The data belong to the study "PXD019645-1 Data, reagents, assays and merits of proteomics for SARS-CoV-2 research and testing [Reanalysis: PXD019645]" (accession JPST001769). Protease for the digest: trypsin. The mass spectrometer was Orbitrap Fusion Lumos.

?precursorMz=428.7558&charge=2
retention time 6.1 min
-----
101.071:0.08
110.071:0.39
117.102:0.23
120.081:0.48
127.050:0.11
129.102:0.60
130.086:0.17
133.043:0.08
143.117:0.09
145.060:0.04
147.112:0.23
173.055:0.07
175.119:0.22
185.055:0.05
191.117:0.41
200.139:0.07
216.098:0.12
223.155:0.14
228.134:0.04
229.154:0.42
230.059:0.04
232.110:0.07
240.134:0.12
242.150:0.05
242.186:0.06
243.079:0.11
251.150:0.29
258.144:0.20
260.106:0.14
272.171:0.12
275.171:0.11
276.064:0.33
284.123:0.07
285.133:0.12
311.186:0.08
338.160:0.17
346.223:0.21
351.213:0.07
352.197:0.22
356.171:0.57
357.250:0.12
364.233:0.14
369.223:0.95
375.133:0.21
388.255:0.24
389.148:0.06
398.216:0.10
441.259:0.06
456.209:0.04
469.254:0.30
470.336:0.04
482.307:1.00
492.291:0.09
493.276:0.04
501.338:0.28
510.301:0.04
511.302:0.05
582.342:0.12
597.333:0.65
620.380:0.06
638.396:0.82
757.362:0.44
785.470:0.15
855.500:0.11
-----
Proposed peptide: AFHLLQK, 99%
Mods: none
Elemental formula: C41H65N11O9
Bond coverage: 6 of 6
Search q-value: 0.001
Peak labels: 101.071 imm. Q, 110.071 imm. H, 120.081 imm. F, 129.102 y1-H2O, 130.086 y1-NH3, 147.112 y1, 191.117 a2, 258.144 y2-NH3, 275.171 y2, 311.186 y5-NH3++, 338.160 b3-H2O, 356.171 b3, 364.233 internal HLL, 388.255 y3, 398.216 internal FHL, 441.259 a4, 469.254 b4, 492.291 internal HLLQ, 501.338 y4, 511.302 internal FHLL, 582.342 b5, 638.396 y5, 785.470 y6